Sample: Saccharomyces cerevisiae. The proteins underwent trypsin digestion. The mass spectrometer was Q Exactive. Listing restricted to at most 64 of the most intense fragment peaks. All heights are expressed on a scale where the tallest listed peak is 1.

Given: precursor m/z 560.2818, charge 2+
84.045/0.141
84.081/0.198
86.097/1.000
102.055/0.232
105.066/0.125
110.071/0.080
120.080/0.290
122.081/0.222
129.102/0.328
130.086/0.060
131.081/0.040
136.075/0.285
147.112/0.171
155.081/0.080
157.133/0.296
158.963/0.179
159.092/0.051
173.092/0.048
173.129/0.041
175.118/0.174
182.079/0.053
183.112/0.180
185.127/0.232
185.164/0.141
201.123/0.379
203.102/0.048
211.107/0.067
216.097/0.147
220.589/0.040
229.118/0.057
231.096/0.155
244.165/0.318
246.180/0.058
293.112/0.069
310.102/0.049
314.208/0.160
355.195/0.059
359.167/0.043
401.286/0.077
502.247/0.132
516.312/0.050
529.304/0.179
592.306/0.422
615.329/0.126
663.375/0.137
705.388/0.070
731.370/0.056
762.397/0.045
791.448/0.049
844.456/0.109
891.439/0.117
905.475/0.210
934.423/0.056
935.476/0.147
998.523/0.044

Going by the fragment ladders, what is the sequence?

For the precursor at m/z 560.2818 in charge state 2+, the neutral mass is 1118.549 Da.

y ladder as read from the C-terminus, with water plus a proton (19.018) as the base:
y1 147.112: +128.094 = K
y2 244.165: +97.053 = P
y4 502.247: +258.082 = possibly E + E
y5 615.329: +113.082 = L/I
y6 762.397: +147.068 = F
y7 891.439: +129.042 = E
Step from the last y ion to MH+: 228.12 = maybe D + L/I, or E + V; order not shown

That gives <228.12>EFL<258.082>PK; these steps do not settle the rest. L is written for L/I.

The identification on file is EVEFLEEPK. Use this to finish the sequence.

228.12: EV, 228.111 by calculation
258.082: EE, 258.085 by calculation
Its calculated mass is 1118.550 Da, and the precursor gives 1118.549.

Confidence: confident, 99%
Matched peaks: {"147.112": "y1", "244.165": "y2", "502.247": "y4", "615.329": "y5", "762.397": "y6", "891.439": "y7", "229.118": "b2", "129.102": "y1-H2O", "130.086": "y1-NH3", "355.195": "y3-H2O", "211.107": "b2-H2O", "102.055": "a1", "201.123": "a2", "84.045": "imm E-H2O", "84.081": "imm K-NH3", "86.097": "imm L/I", "120.080": "imm F"}